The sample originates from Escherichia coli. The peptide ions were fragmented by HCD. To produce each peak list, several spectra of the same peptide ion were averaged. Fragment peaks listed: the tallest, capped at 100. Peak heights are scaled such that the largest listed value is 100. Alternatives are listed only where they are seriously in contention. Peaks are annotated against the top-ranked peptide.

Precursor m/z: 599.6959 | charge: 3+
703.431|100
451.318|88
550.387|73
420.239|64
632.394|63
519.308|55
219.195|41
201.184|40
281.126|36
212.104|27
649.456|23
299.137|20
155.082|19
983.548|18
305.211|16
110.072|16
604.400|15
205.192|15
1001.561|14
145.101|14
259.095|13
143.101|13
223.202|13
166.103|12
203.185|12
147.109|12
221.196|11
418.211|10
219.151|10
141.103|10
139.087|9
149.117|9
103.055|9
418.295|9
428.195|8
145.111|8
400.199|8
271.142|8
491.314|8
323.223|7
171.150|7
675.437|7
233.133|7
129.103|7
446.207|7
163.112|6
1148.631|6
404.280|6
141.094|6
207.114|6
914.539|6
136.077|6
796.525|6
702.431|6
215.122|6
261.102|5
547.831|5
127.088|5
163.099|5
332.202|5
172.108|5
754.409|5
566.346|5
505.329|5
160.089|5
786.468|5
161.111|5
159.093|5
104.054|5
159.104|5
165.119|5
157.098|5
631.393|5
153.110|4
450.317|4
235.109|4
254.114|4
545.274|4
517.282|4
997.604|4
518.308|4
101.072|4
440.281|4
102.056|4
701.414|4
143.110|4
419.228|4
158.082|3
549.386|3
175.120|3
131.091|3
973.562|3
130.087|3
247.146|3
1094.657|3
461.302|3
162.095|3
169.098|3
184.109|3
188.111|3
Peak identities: b_4 = 703.431, y_1 = 451.318, y_2 = 550.387, b_1 = 420.239, b_3 = 632.394, b_2 = 519.308, PGG internal = 212.104, y_3 = 649.456, PGGS internal = 299.137, PG internal = 155.082, b_8-H2O = 983.548, intact tag = 305.211, a_3 = 604.400, b_8 = 1001.561, FV-CO internal = 219.151, AP-CO internal = 141.103, a_2 = 491.314, a_4 = 675.437, PGGSF internal = 446.207, b_9 = 1148.631, SF-CO internal = 207.114, y_4 = 796.525, y_8^2+ = 547.831, PG-CO internal = 127.088, SF internal = 235.109, PGGSFV internal = 545.274, y_7 = 997.604, a_8 = 973.562, FV internal = 247.146, y_8 = 1094.657, AP internal = 169.098
Ranked matches:
1. (+304.21)-DVLAPGGSFVVK(+304.21) (0.99)
Formula: C69[13C]14H137N19[15N]2O22
Calculated mass: 1796.0657 Da
Cleavages seen: 9 of 11
Stretches of unproven order: G6-S8